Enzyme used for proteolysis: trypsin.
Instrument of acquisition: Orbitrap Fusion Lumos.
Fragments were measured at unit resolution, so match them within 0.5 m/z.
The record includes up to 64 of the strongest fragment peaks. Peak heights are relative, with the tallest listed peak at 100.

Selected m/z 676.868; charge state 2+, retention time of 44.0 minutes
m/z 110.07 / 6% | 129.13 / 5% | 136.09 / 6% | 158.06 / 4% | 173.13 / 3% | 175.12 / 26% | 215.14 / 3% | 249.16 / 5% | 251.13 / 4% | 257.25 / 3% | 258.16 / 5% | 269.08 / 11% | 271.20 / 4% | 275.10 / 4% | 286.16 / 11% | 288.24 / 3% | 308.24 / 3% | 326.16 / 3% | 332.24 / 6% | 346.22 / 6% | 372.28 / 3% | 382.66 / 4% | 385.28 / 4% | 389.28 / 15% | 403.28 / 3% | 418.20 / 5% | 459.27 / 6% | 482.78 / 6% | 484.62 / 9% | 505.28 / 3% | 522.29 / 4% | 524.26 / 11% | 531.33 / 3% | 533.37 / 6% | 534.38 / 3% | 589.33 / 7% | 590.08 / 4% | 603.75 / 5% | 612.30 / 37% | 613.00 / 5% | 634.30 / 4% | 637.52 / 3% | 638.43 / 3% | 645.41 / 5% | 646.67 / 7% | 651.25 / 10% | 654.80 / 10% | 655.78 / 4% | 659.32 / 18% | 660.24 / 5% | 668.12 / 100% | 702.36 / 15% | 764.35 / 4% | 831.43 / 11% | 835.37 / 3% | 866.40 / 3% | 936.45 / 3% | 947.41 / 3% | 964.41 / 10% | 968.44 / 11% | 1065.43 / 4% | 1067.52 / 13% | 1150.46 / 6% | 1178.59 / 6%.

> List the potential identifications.
1. ERVHELAETLR (0.99)

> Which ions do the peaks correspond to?
mz,ion
668.12,p-H2O++
612.30,y10++
175.12,y1
389.28,y3
702.36,y6
1067.52,y9
269.08,b2-NH3
831.43,y7
968.44,y8
286.16,b2
524.26,b9-H2O++
964.41,b8
651.25,b5
484.62,y8++
589.33,y5
110.07,H immonium
1178.59,b10
258.16,a2
522.29,b4
271.20,y2-NH3
764.35,b6
385.28,b3
634.30,b5-NH3
158.06,y1-NH3
1065.43,b9
835.37,b7
288.24,y2
372.28,y3-NH3
936.45,a8
505.28,b4-NH3
947.41,b8-NH3

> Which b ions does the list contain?
b2, b3, b4, b5, b6, b7, b8, b9 and b10.

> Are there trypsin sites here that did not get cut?
Yes; the enzyme missed 1, after R2.

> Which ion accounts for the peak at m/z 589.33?
Identity of m/z 589.33: y5 - the last 5 residues (AETLR), charge 1+.

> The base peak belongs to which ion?
The ion observed at m/z 668.12 is p-H2O++. It represents the whole peptide after loss of water.